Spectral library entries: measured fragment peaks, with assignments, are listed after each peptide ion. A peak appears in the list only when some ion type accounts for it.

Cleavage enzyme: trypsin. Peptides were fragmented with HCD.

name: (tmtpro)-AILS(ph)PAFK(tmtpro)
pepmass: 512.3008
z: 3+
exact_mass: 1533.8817
mz: [120.080, 141.102, 169.096, 299.697, 305.213, 348.255, 376.250, 383.742, 418.253, 451.318, 461.339, 474.794, 479.641, 489.334, 598.387, 602.418, 669.424, 671.439, 768.491, 839.528]
RelativeIntensity: [18, 5, 5, 8, 8, 4, 37, 5, 3, 100, 7, 5, 10, 79, 99, 14, 45, 63, 3, 13]
ann: ["imm(F)", "internal-PA-CO", "internal-PA", "y2^2", "intact tag", "a1", "b1", "y4^2", "y5-H3PO4^2", "y1", "a2", "y6-H3PO4^2", "p-H3PO4^3", "b2", "y2", "b3", "y3", "b4-H3PO4", "b5-H3PO4", "b6-H3PO4"]
How sure: 99%